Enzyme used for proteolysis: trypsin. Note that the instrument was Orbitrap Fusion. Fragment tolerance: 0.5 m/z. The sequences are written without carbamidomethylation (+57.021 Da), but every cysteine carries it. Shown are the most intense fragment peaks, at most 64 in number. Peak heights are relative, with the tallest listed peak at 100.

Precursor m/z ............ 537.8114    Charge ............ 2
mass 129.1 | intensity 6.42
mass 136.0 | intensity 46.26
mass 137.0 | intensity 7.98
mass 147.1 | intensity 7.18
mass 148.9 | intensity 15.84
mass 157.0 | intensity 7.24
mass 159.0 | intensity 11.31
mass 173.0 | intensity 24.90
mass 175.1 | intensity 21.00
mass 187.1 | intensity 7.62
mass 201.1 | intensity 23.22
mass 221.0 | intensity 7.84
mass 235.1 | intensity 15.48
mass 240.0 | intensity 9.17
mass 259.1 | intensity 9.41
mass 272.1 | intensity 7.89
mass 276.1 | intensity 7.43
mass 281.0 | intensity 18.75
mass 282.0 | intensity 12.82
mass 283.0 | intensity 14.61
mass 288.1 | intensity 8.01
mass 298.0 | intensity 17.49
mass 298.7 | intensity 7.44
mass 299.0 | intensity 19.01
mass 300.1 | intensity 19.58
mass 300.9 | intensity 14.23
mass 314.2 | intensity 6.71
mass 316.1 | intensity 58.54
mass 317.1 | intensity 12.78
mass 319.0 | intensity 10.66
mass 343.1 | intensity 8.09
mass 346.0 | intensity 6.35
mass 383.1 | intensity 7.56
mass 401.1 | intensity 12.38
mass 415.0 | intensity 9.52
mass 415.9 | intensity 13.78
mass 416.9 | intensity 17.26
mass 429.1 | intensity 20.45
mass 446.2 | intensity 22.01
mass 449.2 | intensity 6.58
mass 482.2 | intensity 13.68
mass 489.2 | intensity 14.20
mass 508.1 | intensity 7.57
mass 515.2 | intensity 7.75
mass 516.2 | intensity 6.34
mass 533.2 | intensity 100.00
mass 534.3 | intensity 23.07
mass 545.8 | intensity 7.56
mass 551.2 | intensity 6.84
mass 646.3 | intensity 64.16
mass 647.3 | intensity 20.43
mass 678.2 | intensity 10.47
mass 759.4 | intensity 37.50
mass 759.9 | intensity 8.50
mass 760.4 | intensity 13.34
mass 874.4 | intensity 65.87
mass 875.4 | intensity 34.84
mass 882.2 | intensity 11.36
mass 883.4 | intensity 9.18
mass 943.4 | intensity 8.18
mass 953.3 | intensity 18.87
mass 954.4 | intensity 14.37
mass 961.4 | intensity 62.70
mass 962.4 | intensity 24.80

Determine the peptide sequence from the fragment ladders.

The precursor has m/z 537.8114 and charge 2+, which gives a neutral mass of 1073.608 Da.

The y series goes from the C-terminus, and its starting value is water plus a proton (19.018):
y1 175.1: +156.1 = R
y2 276.1: +101.0 = T
y4 446.2: +170.1 = possibly A + V, or G + L/I (order not shown)
y5 533.2: +87.0 = S
y6 646.3: +113.1 = L/I
y7 759.4: +113.1 = L/I
y8 874.4: +115.0 = D
y9 961.4: +87.0 = S
Going from the last y ion to the whole peptide (MH+): 113.2 = L/I

b series (read from the N-terminus; start 1.007, a proton):
b2 201.1: +200.1 = possibly A + E, or L/I + S, or T + V (order not shown)
b3 316.1: +115.0 = D
b4 429.1: +113.0 = L/I

Result: LSDLLS<gap 170.1>TR, incomplete where a mass is shown. I and L are not distinguished.

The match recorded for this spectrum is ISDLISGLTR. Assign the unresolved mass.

- GL: calculated 170.106, observed 170.1
Whole peptide: calculated 1073.608 Da, measured 1073.608.

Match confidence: secure, 99%
Labelled peaks:
533.2: y5
874.4: y8
646.3: y6
961.4: y9
316.1: b3
759.4: y7
875.4: y8 isotope
173.0: a2
962.4: y9 isotope
201.1: b2
534.3: y5 isotope
446.2: y4
175.1: y1
429.1: b4
647.3: y6 isotope
298.0: b3-H2O
401.1: a4
259.1: y2-NH3
288.1: a3
515.2: y5-H2O
276.1: y2
157.0: y1-H2O